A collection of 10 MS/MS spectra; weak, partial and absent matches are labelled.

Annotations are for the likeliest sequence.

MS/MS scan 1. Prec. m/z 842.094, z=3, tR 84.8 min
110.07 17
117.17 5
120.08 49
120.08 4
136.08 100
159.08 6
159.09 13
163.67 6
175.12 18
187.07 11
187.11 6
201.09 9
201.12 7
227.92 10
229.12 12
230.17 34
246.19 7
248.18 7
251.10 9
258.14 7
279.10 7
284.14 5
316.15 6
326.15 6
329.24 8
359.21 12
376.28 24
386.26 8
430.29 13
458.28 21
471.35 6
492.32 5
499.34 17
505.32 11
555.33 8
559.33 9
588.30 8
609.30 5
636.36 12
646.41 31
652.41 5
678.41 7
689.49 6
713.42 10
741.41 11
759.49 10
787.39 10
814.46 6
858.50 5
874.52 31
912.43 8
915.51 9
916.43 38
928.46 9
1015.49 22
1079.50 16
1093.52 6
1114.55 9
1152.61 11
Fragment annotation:
- imm F, 120.08
- imm Y, 136.08
- int DA-28, 159.08
- y1, 175.12
- int DA, 187.07
- int VS, 187.11
- int VT, 201.12
- int LD, 229.12
- whole tag, 230.17
- int DY-28, 251.10
- int DY, 279.10
- int EVS, 316.15
- b1, 329.24
- b2, 386.26
- a3, 471.35
- b3, 499.34
- b4, 646.41
- b5, 759.49
- b6, 874.52
- y7, 928.46
- y8, 1015.49
- y9, 1114.55
- b8, 1152.61
First choice: [TMT6plex]-VGIFLDYDAGEVSFYNVTER isolated at M+1 [confident]

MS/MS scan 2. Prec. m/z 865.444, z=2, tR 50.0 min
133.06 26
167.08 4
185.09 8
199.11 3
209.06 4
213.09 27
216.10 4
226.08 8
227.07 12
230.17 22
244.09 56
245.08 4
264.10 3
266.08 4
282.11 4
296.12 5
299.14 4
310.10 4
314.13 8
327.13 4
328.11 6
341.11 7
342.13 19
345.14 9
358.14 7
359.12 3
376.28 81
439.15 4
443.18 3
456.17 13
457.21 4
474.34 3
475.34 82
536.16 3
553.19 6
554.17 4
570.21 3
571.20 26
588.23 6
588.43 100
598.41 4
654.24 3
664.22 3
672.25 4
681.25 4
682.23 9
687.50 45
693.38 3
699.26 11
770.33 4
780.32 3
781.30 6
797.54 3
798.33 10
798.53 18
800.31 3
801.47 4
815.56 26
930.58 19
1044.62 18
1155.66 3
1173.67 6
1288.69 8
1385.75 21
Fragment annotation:
- int PD-28, 185.09
- int TP, 199.11
- int PD, 213.09
- a2, 216.10
- b2-18, 226.08
- b2-17, 227.07
- whole tag, 230.17
- b2, 244.09
- int DE, 245.08
- int TPD-18, 296.12
- int TPD, 314.13
- b3-18, 327.13
- b3-17, 328.11
- int DEN-18, 341.11
- int PDE, 342.13
- b3, 345.14
- int NDQ, 358.14
- int DEN, 359.12
- y1, 376.28
- int TPDE, 443.18
- int PDEN, 456.17
- int NDQV, 457.21
- y2, 475.34
- int PDEND, 571.20
- y3, 588.43
- y4, 687.50
- y10(2+), 693.38
- int PDENDQ, 699.26
- y5-17, 798.53
- b7, 800.31
- y5, 815.56
- y6, 930.58
- y7, 1044.62
- y8-18, 1155.66
- y8, 1173.67
- y9, 1288.69
- y10, 1385.75
First choice: DQTPDENDQVIVK[TMT6plex] [confident]

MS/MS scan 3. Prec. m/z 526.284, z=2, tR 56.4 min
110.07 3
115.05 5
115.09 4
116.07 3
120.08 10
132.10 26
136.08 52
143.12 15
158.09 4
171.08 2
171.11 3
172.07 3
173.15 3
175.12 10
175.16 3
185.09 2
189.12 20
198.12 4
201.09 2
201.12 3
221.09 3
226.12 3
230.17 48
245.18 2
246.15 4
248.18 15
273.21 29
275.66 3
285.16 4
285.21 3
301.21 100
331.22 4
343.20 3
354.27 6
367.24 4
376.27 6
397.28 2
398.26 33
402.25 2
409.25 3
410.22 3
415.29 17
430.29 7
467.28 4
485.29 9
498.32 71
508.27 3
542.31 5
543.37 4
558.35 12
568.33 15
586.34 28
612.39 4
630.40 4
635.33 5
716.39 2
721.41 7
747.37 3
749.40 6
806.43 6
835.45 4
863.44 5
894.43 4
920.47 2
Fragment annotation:
- int GG, 115.05
- y1, 132.10
- imm Y, 136.08
- y2-18, 171.11
- int GGG, 172.07
- int PS, 185.09
- y2, 189.12
- int YG, 221.09
- whole tag, 230.17
- y3, 246.15
- a1, 273.21
- y4-18, 285.16
- b1, 301.21
- b2, 398.26
- b3-18, 467.28
- b3, 485.29
- a4, 558.35
- b4-18, 568.33
- b4, 586.34
- a5, 721.41
- b5, 749.40
- b6, 806.43
- a7, 835.45
- b7, 863.44
- b8, 920.47
First choice: [TMT6plex]-APSTYGGGL [confident]

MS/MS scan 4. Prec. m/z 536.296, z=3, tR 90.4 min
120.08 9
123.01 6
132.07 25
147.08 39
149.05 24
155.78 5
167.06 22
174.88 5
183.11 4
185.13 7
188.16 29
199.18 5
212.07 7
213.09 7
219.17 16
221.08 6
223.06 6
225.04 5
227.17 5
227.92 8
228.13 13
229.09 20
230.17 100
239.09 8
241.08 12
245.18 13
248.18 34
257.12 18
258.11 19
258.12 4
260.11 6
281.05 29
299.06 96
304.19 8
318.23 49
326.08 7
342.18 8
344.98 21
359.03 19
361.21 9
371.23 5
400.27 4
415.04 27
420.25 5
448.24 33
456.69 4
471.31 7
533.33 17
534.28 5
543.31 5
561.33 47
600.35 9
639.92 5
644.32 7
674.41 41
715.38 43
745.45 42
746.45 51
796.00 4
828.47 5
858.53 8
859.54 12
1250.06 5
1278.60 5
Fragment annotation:
- y1, 147.08
- whole tag, 230.17
- y2-18, 257.12
- y2-17, 258.11
- int INN, 342.18
- b1, 361.21
- a2, 420.25
- b2, 448.24
- a3, 533.33
- b3-18, 543.31
- b3, 561.33
- b4, 674.41
- b5, 745.45
- b5+i, 746.45
- b6, 858.53
- b6+i, 859.54
First choice: [TMT6plex]-MSILAIINNMQQ isolated at M+2 [confident]

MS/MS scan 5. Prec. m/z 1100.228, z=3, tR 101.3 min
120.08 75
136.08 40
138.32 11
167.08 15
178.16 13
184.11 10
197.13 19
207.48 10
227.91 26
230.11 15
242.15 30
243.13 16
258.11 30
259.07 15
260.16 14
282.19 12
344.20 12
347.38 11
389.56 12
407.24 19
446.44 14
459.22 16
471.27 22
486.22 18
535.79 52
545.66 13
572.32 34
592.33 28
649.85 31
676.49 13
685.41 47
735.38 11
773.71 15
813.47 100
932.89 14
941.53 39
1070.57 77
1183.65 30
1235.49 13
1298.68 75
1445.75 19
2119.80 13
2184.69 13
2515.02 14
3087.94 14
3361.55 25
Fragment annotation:
- imm F, 120.08
- imm Y, 136.08
- int QT, 230.11
- y2-18, 242.15
- y2-17, 243.13
- int QE, 258.11
- y2, 260.16
- int QEID, 486.22
- b3, 572.32
- b4, 685.41
- b5, 813.47
- b6, 941.53
- b7, 1070.57
- b8, 1183.65
- b9, 1298.68
- b10, 1445.75
First choice: [TMT6plex]-LDNLQQEIDFLTALYQAELSQM[Oxidation]QTQI [probable]

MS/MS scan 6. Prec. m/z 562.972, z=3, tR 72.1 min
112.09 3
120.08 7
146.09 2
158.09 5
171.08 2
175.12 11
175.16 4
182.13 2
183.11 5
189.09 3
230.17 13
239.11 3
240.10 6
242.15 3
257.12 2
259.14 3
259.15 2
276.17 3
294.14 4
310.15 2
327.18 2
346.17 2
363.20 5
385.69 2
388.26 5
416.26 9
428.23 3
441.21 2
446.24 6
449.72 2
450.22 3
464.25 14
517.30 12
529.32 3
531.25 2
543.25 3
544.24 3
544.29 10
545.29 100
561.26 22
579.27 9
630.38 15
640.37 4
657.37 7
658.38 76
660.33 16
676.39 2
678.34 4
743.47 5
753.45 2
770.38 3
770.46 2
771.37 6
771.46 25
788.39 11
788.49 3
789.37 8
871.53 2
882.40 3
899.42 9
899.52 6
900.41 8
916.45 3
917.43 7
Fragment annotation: none made
First choice: none found

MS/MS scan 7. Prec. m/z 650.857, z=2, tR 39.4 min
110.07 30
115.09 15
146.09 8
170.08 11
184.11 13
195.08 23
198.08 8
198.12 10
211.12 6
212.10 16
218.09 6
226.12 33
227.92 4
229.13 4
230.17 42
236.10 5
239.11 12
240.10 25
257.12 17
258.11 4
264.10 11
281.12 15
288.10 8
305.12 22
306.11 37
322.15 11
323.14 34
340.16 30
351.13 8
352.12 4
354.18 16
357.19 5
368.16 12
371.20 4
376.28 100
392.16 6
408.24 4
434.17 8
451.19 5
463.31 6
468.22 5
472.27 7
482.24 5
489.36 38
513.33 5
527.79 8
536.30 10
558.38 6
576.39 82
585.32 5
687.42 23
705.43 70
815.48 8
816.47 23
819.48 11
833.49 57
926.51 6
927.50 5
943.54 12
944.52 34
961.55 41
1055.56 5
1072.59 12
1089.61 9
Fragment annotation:
- a2, 184.11
- b2-17, 195.08
- int PQ-28, 198.12
- b2, 212.10
- int PQ, 226.12
- int QQ-28, 229.13
- whole tag, 230.17
- int QE-18, 240.10
- int QQ, 257.12
- int QE, 258.11
- b3-18, 322.15
- b3-17, 323.14
- b3, 340.16
- int PQQ, 354.18
- y1, 376.28
- y5-18(2+), 408.24
- b4-17, 451.19
- b4, 468.22
- y6-18(2+), 472.27
- int PQQQ, 482.24
- y2, 489.36
- y7-18(2+), 536.30
- y3-18, 558.38
- y3, 576.39
- y8-17(2+), 585.32
- y4-18, 687.42
- y4, 705.43
- y5-18, 815.48
- y5-17, 816.47
- y5, 833.49
- y6-18, 943.54
- y6-17, 944.52
- y6, 961.55
- y7-17, 1072.59
- y7, 1089.61
First choice: NPQQQESLK[TMT6plex] [confident]

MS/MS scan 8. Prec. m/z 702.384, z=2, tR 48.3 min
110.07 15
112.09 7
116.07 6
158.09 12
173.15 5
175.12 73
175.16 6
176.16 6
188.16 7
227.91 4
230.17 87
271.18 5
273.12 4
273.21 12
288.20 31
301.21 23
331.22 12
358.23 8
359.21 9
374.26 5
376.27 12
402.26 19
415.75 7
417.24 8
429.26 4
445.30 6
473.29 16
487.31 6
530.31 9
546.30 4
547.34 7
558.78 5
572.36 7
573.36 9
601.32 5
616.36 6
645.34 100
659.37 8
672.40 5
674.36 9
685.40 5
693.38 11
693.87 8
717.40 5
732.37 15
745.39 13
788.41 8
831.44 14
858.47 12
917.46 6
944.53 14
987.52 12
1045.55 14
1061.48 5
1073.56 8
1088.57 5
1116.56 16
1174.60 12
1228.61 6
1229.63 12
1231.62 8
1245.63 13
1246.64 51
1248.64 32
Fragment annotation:
- imm R-17, 112.09
- y1-17, 158.09
- y1, 175.12
- whole tag, 230.17
- y2-17, 271.18
- y2, 288.20
- y3, 417.24
- b2, 487.31
- b7(2+), 558.78
- b3, 616.36
- y5, 659.37
- parent-18(2+), 693.38
- parent-17(2+), 693.87
- a4, 717.40
- b4, 745.39
- y6, 788.41
- b5, 858.47
- y7, 917.46
- b6, 987.52
- a7, 1088.57
- b7, 1116.56
- b8, 1229.63
First choice: EK[TMT6plex]EELEEIR [confident]

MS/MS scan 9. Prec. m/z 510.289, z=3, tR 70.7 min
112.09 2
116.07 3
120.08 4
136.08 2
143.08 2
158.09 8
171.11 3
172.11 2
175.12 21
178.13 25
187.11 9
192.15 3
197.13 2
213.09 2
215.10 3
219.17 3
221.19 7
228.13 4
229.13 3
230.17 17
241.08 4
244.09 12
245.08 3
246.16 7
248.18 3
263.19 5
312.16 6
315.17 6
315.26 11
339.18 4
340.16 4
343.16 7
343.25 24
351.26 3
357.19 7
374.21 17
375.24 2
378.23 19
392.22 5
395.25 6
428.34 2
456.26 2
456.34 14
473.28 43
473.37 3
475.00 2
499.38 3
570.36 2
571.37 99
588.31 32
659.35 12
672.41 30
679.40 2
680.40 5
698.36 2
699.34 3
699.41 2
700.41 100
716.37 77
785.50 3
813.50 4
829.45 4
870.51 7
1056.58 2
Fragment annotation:
- imm R-17, 112.09
- y1-17, 158.09
- int IG, 171.11
- y1, 175.12
- int DV-28, 187.11
- int DV, 215.10
- int VQ, 228.13
- y2-17, 229.13
- whole tag, 230.17
- int GAD, 244.09
- int DE, 245.08
- y2, 246.16
- a1, 315.26
- int DVQ, 343.16
- b1, 343.25
- y3-17, 357.19
- y3, 374.21
- a2, 428.34
- y4-17, 456.26
- b2, 456.34
- y4, 473.28
- b3, 571.37
- y5, 588.31
- y6, 659.35
- a4, 672.41
- y7-18, 698.36
- y7-17, 699.34
- b4, 700.41
- y7, 716.37
- a5, 785.50
- b5, 813.50
- y8, 829.45
- b6, 870.51
- b8, 1056.58
First choice: [TMT6plex]-ILDEIGADVQAR [confident]

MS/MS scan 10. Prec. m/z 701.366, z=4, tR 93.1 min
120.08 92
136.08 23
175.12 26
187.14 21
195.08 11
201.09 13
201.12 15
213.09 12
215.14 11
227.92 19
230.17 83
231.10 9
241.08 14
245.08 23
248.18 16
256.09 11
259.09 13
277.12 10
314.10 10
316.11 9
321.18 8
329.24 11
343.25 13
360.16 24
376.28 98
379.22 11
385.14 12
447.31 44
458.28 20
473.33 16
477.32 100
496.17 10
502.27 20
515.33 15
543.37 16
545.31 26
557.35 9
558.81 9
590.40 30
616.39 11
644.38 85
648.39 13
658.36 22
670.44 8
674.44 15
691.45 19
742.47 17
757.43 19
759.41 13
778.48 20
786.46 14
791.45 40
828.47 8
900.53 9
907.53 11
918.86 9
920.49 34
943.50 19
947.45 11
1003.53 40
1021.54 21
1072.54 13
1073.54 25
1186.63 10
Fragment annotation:
- imm F, 120.08
- int TL-28, 187.14
- int AE, 201.09
- int ET-18, 213.09
- int TL, 215.14
- whole tag, 230.17
- int ET, 231.10
- int EE-18, 241.08
- int ED, 245.08
- int EE, 259.09
- int FE, 277.12
- b1, 329.24
- y1, 376.28
- b2, 458.28
- y2, 477.32
- b3, 545.31
- y3, 590.40
- a4, 616.39
- b4, 644.38
- y4, 691.45
- y5, 778.48
- b5, 791.45
- y6, 907.53
- b6, 920.49
- b7-18, 1003.53
- b7, 1021.54
First choice: [TMT6plex]-VESVFETLVEDSAEEESTLTK[TMT6plex] isolated at M+2 [confident]

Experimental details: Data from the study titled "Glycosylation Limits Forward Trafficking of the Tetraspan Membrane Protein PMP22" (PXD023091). The sample material stems from Homo sapiens. The study asks how N-glycosylation and ER quality control factors limit plasma membrane trafficking of PMP22 and its Charcot-Marie-Tooth disease variants. Myc-tagged wild type, glycosylation-deficient N41Q and unstable L16P PMP22 were expressed in HEK293 cells and co-immunoprecipitated with anti-myc beads; interacting proteins were quantified by TMT 6-plex against mock (untagged) controls. Experimental condition: strain: HEK293; material: cell lysate; treatment: anti-myc co-immunoprecipitation (PMP22 bait); extract: anti-myc immunoprecipitate; method: TMT 6-plex, MudPIT LC-MS/MS. The digestion used trypsin. How were the ions fragmented? By HCD.